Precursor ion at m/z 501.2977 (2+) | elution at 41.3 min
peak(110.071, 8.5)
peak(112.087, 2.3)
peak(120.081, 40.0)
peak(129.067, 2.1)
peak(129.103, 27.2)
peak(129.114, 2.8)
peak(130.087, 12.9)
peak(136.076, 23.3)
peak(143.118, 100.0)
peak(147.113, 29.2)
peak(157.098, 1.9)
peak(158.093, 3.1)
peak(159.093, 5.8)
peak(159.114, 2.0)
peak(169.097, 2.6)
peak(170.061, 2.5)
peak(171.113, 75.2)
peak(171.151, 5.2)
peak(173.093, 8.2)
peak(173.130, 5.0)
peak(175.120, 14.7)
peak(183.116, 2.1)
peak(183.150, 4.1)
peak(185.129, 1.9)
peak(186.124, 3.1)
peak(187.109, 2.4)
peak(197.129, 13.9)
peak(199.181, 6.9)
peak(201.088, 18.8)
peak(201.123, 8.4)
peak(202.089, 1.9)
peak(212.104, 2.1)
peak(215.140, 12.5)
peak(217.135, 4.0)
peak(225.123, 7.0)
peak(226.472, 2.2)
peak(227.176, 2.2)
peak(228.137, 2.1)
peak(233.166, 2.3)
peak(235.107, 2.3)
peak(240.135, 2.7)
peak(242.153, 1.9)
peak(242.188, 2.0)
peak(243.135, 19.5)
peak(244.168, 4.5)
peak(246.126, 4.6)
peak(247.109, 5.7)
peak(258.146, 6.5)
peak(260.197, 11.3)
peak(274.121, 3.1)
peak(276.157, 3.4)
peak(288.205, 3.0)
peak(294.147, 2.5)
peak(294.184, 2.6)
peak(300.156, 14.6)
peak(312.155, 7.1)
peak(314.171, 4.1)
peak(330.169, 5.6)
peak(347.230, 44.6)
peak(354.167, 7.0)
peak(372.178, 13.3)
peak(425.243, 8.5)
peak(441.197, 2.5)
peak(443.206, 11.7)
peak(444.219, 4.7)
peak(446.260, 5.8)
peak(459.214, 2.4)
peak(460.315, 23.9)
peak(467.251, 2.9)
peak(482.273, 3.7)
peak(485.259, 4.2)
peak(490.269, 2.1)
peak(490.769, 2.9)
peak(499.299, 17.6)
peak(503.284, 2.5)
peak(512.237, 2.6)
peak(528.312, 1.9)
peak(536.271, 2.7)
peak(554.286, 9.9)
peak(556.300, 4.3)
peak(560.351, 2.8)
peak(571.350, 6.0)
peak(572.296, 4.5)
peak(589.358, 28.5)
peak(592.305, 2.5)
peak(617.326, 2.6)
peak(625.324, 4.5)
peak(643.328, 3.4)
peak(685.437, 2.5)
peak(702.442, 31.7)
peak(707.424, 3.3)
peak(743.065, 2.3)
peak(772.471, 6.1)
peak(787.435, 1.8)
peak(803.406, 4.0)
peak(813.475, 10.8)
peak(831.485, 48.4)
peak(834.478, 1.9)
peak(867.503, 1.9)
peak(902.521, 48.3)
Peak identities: 147.113 = y1; 260.197 = y2; 347.230 = y3; 460.315 = y4; 589.358 = y5; 702.442 = y6; 831.485 = y7; 902.521 = y8; 171.113 = b2; 300.156 = b3; 129.103 = y1-H2O; 130.087 = y1-NH3; 242.188 = y2-H2O; 571.350 = y5-H2O; 813.475 = y7-H2O; 143.118 = a2; 173.093 = int. AE-CO; 173.130 = int. IS-CO; 201.088 = int. AE; 201.123 = int. IS; 215.140 = int. EI-CO; 225.123 = int. EI-H2O; 243.135 = int. EI; 312.155 = int. EIS-H2O; 314.171 = int. AEI; 330.169 = int. EIS; 354.167 = int. EIE-H2O; 372.178 = int. EIE; 485.259 = int. EIEI
Best candidate: VAEIEISLK
P(correct): 99%
Also possible: none close
Modifications: none | Chemical formula: C45H80N10O15 | Mass error: +0.4 ppm | Explained intensity: 65% | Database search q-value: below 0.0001 | Measured neutral mass: 1000.581 Da | Order taken from the database: none

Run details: Proteins were cut into peptides with trypsin. Fragmentation method: HCD.